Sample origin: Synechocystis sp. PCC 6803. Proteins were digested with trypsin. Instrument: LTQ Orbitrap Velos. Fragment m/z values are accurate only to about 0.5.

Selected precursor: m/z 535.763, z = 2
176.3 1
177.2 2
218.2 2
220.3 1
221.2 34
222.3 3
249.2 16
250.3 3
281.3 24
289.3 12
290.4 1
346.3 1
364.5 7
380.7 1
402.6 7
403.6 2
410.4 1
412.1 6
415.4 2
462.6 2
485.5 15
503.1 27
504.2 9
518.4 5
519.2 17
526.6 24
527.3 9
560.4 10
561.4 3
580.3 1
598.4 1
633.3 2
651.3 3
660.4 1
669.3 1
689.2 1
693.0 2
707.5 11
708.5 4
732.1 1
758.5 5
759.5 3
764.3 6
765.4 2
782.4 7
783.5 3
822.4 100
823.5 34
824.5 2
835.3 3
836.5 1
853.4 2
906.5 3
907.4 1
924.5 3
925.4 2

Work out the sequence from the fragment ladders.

Precursor: m/z 535.763; charge: 2+; neutral mass: 1069.511 Da.

For the y series, read from the C-terminus and start from water plus a proton (19.018):
y? 289.3: +270.3 = perhaps N + R (order unknown)
y? 560.4: +271.1 = perhaps D + R (order unknown)
y? 707.5: +147.1 = maybe F, or M(+15.99)
y? 822.4: +114.9 = D
MH+ - last y ion: 248.1 = perhaps F + T, or M(+15.99) + T (order unknown)

b series read N-terminus first; origin at a proton (1.007):
b2 249.2: +248.2 = perhaps F + T, or M(+15.99) + T (order unknown)
b? 669.3: +420.1 = a stretch that the mass alone does not identify
b? 782.4: +113.1 = L/I
b? 853.4: +71.0 = A
b? 924.5: +71.1 = A
Delta mass, final b ion to full peptide (MH+ minus water): 128.0 = K/Q

Joining the ladders at b 669.3 and y 560.4: 158.2 = perhaps A + S, or G + T (order unknown)

Partial sequence: [248.2 Da]D[147.1 Da][158.2 Da]LAA(K/Q). Read L as L or I.

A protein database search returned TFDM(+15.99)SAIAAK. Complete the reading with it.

248.2 = TF (calculated 248.116)
147.1 = M(+15.99) (calculated 147.035)
158.2 = SA (calculated 158.069)
Calculated mass 1069.511 Da; observed 1069.511 Da.

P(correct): 99%
Marked peaks: y3+ = 289.3; y6+ = 560.4; y7+ = 707.5; y8+ = 822.4; y9++ = 485.5; b2+ = 249.2; b6+ = 669.3; b7+ = 782.4; b8+ = 853.4; b9+ = 924.5; b6-H2O+ = 651.3; b7-H2O+ = 764.3; b9-H2O+ = 906.5; a2+ = 221.2; precursor-H2O++ = 526.6; y6+ iso1 = 561.4; y7+ iso1 = 708.5; b7-H2O+ iso1 = 765.4; b7+ iso1 = 783.5; y8+ iso1 = 823.5; b9-H2O+ iso1 = 907.4